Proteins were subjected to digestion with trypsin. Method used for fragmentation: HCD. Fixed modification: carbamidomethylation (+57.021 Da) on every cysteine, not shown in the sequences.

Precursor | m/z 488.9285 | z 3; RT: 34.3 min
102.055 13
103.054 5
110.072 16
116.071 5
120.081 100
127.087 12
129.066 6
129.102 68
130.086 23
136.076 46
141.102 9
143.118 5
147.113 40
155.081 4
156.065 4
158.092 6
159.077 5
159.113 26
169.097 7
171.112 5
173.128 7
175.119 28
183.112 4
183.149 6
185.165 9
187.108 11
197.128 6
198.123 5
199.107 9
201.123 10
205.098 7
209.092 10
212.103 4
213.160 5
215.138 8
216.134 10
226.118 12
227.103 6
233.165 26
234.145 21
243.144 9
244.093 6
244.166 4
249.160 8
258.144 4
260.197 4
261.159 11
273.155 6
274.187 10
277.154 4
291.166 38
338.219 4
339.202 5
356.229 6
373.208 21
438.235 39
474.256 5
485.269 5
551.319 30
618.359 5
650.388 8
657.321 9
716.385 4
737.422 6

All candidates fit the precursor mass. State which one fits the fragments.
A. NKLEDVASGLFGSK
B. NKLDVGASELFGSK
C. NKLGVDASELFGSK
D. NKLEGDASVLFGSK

NKLEGDASVLFGSK, choice D.

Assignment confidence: confident
Fragment assignments: imm(E) = 102.055, imm(F) = 120.081, y1-H2O+ = 129.102, y1-NH3+ = 130.086, y1+ = 147.113, int. AS = 159.077, int. SV-CO = 159.113, int. SV-H2O = 169.097, int. VL-CO = 185.165, int. SV = 187.108, int. FG = 205.098, int. VL = 213.160, y2-H2O+ = 216.134, b2-NH3+ = 226.118, int. LF-CO = 233.165, y2+ = 234.145, b2+ = 243.144, int. GDA = 244.093, int. ASV = 258.144, int. LF = 261.159, y3-H2O+ = 273.155, y3+ = 291.166, b3-H2O+ = 338.219, b3-NH3+ = 339.202, b3+ = 356.229, y4+ = 438.235, b4+ = 485.269, y5+ = 551.319, y6+ = 650.388, b6+ = 657.321, y7+ = 737.422